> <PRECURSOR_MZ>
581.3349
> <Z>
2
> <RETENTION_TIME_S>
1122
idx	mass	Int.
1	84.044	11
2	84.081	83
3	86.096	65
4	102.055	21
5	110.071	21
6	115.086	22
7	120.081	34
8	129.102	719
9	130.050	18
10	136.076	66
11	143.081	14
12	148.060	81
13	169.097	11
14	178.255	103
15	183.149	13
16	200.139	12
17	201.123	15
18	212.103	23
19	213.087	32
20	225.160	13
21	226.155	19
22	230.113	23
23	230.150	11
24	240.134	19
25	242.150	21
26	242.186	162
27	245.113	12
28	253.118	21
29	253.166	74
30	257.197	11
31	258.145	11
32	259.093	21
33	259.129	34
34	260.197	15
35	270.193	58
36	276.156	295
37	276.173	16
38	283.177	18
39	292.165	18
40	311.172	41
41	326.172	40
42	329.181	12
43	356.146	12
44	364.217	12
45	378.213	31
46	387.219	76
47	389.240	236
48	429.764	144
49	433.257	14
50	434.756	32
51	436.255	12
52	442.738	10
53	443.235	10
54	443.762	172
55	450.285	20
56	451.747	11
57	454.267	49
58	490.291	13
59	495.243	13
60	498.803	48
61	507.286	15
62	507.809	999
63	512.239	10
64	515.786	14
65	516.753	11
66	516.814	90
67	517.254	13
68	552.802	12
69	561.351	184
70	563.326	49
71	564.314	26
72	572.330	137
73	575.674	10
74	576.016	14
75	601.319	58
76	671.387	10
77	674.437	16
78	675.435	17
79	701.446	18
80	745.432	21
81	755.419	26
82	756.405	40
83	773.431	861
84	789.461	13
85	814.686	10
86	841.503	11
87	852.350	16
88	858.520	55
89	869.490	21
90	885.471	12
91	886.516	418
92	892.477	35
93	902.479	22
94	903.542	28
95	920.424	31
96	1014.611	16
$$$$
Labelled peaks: immonium E-H2O 84.044 | immonium K-NH3 84.081 | immonium L/I 86.096 | immonium E 102.055 | y1-H2O 130.050 | immonium Y 136.076 | y1 148.060 | internal PD 213.087 | internal KP 226.155 | internal LK 242.186 | b2-NH3 253.166 | y2-H2O 258.145 | y2-NH3 259.129 | b2 270.193 | y2 276.156 | internal YK 292.165 | internal PDL 326.172 | b6-H2O 2+ 378.213 | b6 2+ 387.219 | y3 389.240 | b3 433.257 | b7-H2O 2+ 434.756 | b7 2+ 443.762 | internal KPDL 454.267 | b8-H2O 2+ 498.803 | b8 2+ 507.809 | y8-H2O 2+ 515.786 | b4 561.351 | precursor-H2O 2+ 572.330 | y5 601.319 | a6 745.432 | b6-H2O 755.419 | b6-NH3 756.405 | b6 773.431 | a7 858.520 | b7-NH3 869.490 | b7 886.516 | y7 892.477 | b8 1014.611
Best match: LRYKPDLKE - 0.99
Elemental formula: C53H88N14O15
Monoisotopic mass: 1160.6554 Da
Bond coverage: 6 of 8
Protein match: Protein SON (SON, P18583)
Location: 77-85
Species: Homo sapiens
Neutral mass: 1160.655 Da

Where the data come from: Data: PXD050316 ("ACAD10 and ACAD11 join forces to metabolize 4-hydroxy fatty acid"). Source organism: Homo sapiens. The sample: material: cell lysate affinity pull-down; extract: anti-HA pull-down. Digest: Glu-C. Data were collected with HCD fragmentation on Orbitrap Fusion Lumos.